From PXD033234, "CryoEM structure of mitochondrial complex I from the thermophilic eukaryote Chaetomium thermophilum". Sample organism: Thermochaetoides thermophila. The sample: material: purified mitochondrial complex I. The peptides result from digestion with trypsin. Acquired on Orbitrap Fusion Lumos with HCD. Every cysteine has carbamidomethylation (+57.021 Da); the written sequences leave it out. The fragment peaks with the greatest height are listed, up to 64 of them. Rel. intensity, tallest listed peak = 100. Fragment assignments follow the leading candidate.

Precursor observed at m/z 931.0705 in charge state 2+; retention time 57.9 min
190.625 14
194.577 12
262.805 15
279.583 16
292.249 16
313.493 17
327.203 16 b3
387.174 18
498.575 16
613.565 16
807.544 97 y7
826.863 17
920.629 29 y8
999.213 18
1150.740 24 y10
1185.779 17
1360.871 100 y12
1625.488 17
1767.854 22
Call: VLNSSPIMVIPPLILVR
Probability correct: 90%
Mods: none; Theoretical neutral mass: 1860.1271 Da; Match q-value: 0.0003; From protein: Sidoreflexin (CTHT_0022300, G0S425); Position in protein: 259-275; Observed mass: 1860.126 Da; Order not fixed by the main ion series: V1-N3, P6-I7, M8-V9, P11-R17